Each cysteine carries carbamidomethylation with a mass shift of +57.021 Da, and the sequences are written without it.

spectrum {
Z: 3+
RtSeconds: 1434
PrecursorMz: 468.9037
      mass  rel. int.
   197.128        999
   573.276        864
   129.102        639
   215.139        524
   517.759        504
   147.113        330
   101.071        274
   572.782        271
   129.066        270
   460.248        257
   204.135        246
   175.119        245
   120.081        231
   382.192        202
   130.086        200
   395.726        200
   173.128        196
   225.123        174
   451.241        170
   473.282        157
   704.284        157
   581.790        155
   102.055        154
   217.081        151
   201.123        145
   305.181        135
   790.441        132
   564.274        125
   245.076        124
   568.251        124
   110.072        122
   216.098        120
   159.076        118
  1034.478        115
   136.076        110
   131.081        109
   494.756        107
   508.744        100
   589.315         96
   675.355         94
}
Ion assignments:
- 101.071: imm Q
- 102.055: a1
- 129.102: y1-H2O
- 130.086: y1-NH3
- 131.081: internal TG-CO
- 147.113: y1
- 159.076: internal TG
- 201.123: y4-NH3++
- 204.135: y2
- 215.139: a2
- 217.081: internal TD
- 225.123: b2-H2O
- 245.076: internal DE
- 305.181: y3
- 395.726: y7++
- 451.241: y8-H2O++
- 460.248: y8++
- 517.759: y9++
- 572.782: y10-H2O++
- 573.276: y10-NH3++
- 581.790: y10++
- 790.441: y7
ID: EIQDETDRITGK 50% or EIQDETDRLTGK 50%
I/L variants: identical fragment masses.

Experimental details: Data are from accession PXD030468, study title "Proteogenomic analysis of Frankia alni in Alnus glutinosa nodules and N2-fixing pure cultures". Conditions of this sample: organism: Frankia alni; strain: ACN14a. Cleavage enzyme: trypsin. The peptides were measured on Q Exactive HF.